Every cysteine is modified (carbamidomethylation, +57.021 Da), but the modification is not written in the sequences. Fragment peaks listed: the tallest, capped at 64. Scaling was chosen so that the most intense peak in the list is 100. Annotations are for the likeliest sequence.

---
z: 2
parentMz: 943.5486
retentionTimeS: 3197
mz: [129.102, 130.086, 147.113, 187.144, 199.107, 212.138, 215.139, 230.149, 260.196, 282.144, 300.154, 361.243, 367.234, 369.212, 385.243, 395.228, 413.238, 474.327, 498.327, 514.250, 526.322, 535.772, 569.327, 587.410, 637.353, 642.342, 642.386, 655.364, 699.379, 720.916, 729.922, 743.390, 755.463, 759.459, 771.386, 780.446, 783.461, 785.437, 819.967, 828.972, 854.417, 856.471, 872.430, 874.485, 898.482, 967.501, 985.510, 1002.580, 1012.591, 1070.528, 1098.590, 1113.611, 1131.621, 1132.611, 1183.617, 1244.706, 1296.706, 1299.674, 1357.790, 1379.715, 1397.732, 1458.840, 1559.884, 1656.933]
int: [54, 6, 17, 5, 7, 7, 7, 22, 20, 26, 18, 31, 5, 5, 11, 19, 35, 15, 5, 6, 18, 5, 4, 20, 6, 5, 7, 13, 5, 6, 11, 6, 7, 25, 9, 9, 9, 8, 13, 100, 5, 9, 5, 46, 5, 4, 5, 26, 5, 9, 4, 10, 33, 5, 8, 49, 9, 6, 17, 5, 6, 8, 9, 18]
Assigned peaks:
129.102	y1-H2O
130.086	y1-NH3
147.113	y1
187.144	internal-TI-CO
199.107	internal-PT
212.138	b2-H2O
215.139	internal-TI
230.149	b2
260.196	y2
282.144	internal-PTT-H2O
300.154	internal-PTT
361.243	y3
413.238	internal-PTTI
474.327	y4
526.322	internal-PTTII
587.410	y5
642.386	b6
655.364	internal-PTTIIE
720.916	y13-H2O++
729.922	y13++
755.463	b7
759.459	y7
780.446	y14++
819.967	y15-H2O++
828.972	y15++
856.471	y8-H2O
874.485	y8
1002.580	y9
1113.611	y10-H2O
1131.621	y10
1244.706	y11
1299.674	b12
1357.790	y12
1458.840	y13
1559.884	y14
1656.933	y15
ID: TKPTTIIEKN(+0.98)GDILTLK
Conf.: almost certain
PTMs: deamidation on N10
Chemical formula: C84H148N20O28
Monoisotopic mass: 1885.0772 Da
Mass error: +2.9 ppm
Intensity explained: 80%
Bond coverage: 14 of 16
Precursor neutral mass: 1885.083 Da
Order taken from the database: T1-K2, G11-D12

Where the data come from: The sample was prepared from Homo sapiens. Sample details: clinical group: histologically normal; time: adult; material: heart; extract: SDS-PAGE gel protein fractionation; method: gel fractionation, LTQ Orbitrap Elite; fraction: 21. Which fragmentation method? HCD.